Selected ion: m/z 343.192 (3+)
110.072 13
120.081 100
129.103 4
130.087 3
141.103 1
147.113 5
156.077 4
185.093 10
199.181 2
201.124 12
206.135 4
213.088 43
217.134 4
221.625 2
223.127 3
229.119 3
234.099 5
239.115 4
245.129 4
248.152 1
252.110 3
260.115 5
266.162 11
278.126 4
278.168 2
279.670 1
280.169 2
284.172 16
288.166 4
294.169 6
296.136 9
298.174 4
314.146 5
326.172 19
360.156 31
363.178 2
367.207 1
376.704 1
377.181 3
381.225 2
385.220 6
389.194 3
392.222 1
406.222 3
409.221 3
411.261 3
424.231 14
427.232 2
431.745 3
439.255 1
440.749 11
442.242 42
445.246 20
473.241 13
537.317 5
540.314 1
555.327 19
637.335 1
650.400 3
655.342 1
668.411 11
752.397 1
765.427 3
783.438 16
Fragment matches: 147.113 = y1; 284.172 = y2; 385.220 = y3; 442.242 = y4; 221.625 = y4 2+; 555.327 = y5; 278.168 = y5 2+; 668.411 = y6; 783.438 = y7; 392.222 = y7 2+; 440.749 = y8 2+; 294.169 = y8 3+; 245.129 = b2; 360.156 = b3; 473.241 = b4; 129.103 = y1-H2O; 130.087 = y1-NH3; 266.162 = y2-H2O; 367.207 = y3-H2O; 424.231 = y4-H2O; 537.317 = y5-H2O; 650.400 = y6-H2O; 765.427 = y7-H2O; 431.745 = y8-H2O 2+; 217.134 = a2; 445.246 = a4; 185.093 = int(PD-CO); 201.124 = int(DI-CO); 213.088 = int(PD); 229.119 = int(DI); 239.115 = int(TH); 278.126 = int(GTH-H2O); 296.136 = int(GTH); 326.172 = int(PDI); 409.221 = int(IGTH); 439.255 = int(PDII); 110.072 = imm(H); 120.081 = imm(F)
Candidate: FPDIIGTHK, 0.99
PTMs: none
Formula: C48H74N12O13
Monoisotopic mass: 1026.5498 Da
Intensity explained: 88%
Organism: Homo sapiens
Precursor neutral mass: 1026.554 Da

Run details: The origin of the sample is Homo sapiens. MS/MS fragmentation: HCD.